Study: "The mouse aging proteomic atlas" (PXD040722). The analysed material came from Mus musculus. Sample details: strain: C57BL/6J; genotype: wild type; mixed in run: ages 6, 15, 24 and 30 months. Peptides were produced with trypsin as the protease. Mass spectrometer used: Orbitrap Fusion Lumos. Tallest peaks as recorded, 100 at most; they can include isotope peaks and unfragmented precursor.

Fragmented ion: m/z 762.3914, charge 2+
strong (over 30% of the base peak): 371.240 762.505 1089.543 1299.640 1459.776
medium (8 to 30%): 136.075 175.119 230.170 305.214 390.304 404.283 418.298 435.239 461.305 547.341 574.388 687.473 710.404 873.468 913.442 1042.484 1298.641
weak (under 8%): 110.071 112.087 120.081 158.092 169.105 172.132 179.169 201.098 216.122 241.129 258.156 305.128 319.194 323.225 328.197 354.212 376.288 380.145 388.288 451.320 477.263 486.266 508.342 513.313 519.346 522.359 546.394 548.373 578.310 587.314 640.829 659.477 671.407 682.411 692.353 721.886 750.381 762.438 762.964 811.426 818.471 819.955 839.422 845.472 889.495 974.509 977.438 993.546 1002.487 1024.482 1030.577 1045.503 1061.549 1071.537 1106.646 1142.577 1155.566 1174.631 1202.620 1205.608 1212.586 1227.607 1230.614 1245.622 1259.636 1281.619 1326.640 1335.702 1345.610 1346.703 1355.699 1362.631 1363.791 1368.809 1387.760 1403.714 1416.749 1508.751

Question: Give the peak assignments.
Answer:
175.119 → y1 +R
435.239 → y3 +IM[+15.9949]
977.438 → y7
418.298 → b1 +[+304.2071]-L
547.341 → b2 +E
710.404 → b3 +Y
873.468 → b4 +Y
974.509 → b5 +T
1089.543 → b6 +D
1202.620 → b7 +I
158.092 → y1-NH3
258.156 → y2-CH4SO
305.128 → y2-NH3
371.240 → y3-CH4SO
486.266 → y4-CH4SO
587.314 → y5-CH4SO
750.381 → y6-CH4SO
913.442 → y7-CH4SO
1042.484 → y8-CH4SO
1071.537 → b6-H2O
390.304 → a1
519.346 → a2
682.411 → a3
845.472 → a4
1061.549 → a6
1174.631 → a7
380.145 → int YTD
112.087 → imm(R-NH3)
136.075 → imm(Y)
305.214 → intact tag

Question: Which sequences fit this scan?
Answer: [+304.2071]-LEYYTDIM[+15.9949]R
ID confidence: confident
Alternatives: nothing close